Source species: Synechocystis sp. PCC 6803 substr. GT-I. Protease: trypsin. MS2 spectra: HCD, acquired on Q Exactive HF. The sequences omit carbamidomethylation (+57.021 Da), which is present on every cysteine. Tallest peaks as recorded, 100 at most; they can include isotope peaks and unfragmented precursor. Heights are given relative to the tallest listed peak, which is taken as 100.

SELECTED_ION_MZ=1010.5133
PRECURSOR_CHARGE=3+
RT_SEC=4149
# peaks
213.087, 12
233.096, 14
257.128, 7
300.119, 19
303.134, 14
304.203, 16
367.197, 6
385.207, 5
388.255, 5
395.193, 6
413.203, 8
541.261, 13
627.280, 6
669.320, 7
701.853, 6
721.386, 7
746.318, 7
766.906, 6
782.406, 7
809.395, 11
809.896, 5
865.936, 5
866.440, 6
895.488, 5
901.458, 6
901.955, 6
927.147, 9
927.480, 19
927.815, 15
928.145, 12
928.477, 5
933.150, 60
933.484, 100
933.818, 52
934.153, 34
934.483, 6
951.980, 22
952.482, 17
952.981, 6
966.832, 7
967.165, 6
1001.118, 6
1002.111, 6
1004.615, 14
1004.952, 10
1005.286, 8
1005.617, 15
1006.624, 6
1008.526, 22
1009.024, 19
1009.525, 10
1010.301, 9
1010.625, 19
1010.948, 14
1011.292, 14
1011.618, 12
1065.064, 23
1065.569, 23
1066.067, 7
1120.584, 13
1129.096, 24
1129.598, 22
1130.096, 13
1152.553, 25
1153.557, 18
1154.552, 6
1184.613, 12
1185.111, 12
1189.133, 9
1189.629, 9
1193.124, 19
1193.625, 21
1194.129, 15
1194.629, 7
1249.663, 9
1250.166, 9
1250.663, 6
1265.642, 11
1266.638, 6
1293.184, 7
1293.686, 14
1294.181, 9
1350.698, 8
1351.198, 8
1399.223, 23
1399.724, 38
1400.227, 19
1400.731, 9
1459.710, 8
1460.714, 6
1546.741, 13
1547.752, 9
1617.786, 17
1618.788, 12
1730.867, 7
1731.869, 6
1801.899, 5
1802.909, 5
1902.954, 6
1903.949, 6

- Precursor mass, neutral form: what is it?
  3028.518 Da, where the mass equals 3 times (m/z − 1.00728).

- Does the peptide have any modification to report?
  No modifications to list.

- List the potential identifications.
  MTPDSLQQLLTAIASGHISSQEGFEQLK (confidence 99%)

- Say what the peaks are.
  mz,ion
213.087,internal-PD
233.096,b2
300.119,internal-PDS
388.255,y3
413.203,internal-PDSL
541.261,internal-PDSLQ
627.280,b6-H2O
669.320,internal-PDSLQQ
701.853,y12(2+)
721.386,y6
809.395,y15(2+)
809.896,y15(2+) isotope
865.936,y16(2+)
866.440,y16(2+) isotope
901.458,y17(2+)
901.955,y17(2+) isotope
933.150,y26(3+)
933.484,y26(3+) isotope
933.818,y26(3+) 2nd isotope
934.153,y26(3+) 3rd isotope
951.980,y18(2+)
952.482,y18(2+) isotope
952.981,y18(2+) 2nd isotope
966.832,y27(3+)
967.165,y27(3+) isotope
1008.526,y19(2+)
1009.024,y19(2+) isotope
1009.525,y19(2+) 2nd isotope
1065.064,y20(2+)
1065.569,y20(2+) isotope
1066.067,y20(2+) 2nd isotope
1120.584,y21-NH3(2+)
1129.096,y21(2+)
1129.598,y21(2+) isotope
1130.096,y21(2+) 2nd isotope
1152.553,y10
1153.557,y10 isotope
1154.552,y10 2nd isotope
1184.613,y22-NH3(2+)
1185.111,y22-NH3(2+) isotope
1193.124,y22(2+)
1193.625,y22(2+) isotope
1194.129,y22(2+) 2nd isotope
1194.629,y22(2+) 3rd isotope
1249.663,y23(2+)
1250.166,y23(2+) isotope
1250.663,y23(2+) 2nd isotope
1265.642,y11
1266.638,y11 isotope
1293.184,y24(2+)
1293.686,y24(2+) isotope
1294.181,y24(2+) 2nd isotope
1350.698,y25(2+)
1351.198,y25(2+) isotope
1399.223,y26(2+)
1399.724,y26(2+) isotope
1400.227,y26(2+) 2nd isotope
1400.731,y26(2+) 3rd isotope
1459.710,y13
1460.714,y13 isotope
1546.741,y14
1547.752,y14 isotope
1617.786,y15
1618.788,y15 isotope
1730.867,y16
1731.869,y16 isotope
1801.899,y17
1802.909,y17 isotope
1902.954,y18
1903.949,y18 isotope